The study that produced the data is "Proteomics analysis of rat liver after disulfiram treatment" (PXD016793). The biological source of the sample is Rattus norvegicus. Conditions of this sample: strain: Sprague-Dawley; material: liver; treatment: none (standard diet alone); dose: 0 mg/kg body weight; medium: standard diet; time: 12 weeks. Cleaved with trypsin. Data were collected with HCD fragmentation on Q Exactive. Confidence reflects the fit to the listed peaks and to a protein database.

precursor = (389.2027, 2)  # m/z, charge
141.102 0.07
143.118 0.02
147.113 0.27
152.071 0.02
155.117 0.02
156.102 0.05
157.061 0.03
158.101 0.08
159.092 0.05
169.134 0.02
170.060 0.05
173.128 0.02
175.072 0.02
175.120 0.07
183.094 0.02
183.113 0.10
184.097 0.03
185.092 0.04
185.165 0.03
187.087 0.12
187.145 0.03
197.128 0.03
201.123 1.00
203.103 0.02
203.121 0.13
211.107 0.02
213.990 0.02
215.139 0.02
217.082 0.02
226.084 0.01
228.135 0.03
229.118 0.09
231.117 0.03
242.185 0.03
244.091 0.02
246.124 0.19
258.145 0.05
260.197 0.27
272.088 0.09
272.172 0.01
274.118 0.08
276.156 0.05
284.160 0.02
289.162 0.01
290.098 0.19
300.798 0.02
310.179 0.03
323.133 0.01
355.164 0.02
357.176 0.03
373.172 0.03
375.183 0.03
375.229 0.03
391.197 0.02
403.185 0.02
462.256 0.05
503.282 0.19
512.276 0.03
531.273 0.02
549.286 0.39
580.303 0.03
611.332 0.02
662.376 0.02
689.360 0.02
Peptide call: DLSSDIK
ID confidence: 0.99
Other possibilities: n/a
Modifications: none
Monoisotopic mass: 776.3916 Da
Precursor error: -1.0 ppm
Share of listed intensity explained: 55%
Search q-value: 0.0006
Measured neutral mass: 776.391 Da
Peaks accounted for:
141.102 0.07 (?)
143.118 0.02 (?)
147.113 0.27 (y1+)
152.071 0.02 (?)
155.117 0.02 (?)
156.102 0.05 (?)
157.061 0.03 (int(SS-H2O))
158.101 0.08 (?)
159.092 0.05 (?)
169.134 0.02 (?)
170.060 0.05 (?)
173.128 0.02 (?)
175.072 0.02 (int(SS))
175.120 0.07 (?)
183.094 0.02 (?)
183.113 0.10 (?)
184.097 0.03 (?)
185.092 0.04 (?)
185.165 0.03 (?)
187.087 0.12 (?)
187.145 0.03 (?)
197.128 0.03 (?)
201.123 1.00 (a2+)
203.103 0.02 (?)
203.121 0.13 (?)
211.107 0.02 (b2-H2O+)
213.990 0.02 (?)
215.139 0.02 (?)
217.082 0.02 (?)
226.084 0.01 (?)
228.135 0.03 (?)
229.118 0.09 (b2+)
231.117 0.03 (?)
242.185 0.03 (y2-H2O+)
244.091 0.02 (?)
246.124 0.19 (?)
258.145 0.05 (?)
260.197 0.27 (y2+)
272.088 0.09 (int(SSD-H2O))
272.172 0.01 (?)
274.118 0.08 (?)
276.156 0.05 (?)
284.160 0.02 (?)
289.162 0.01 (?)
290.098 0.19 (int(SSD))
300.798 0.02 (?)
310.179 0.03 (?)
323.133 0.01 (?)
355.164 0.02 (?)
357.176 0.03 (?)
373.172 0.03 (?)
375.183 0.03 (?)
375.229 0.03 (y3+)
391.197 0.02 (?)
403.185 0.02 (b4+)
462.256 0.05 (y4+)
503.282 0.19 (?)
512.276 0.03 (?)
531.273 0.02 (y5-H2O+)
549.286 0.39 (y5+)
580.303 0.03 (?)
611.332 0.02 (?)
662.376 0.02 (y6+)
689.360 0.02 (?)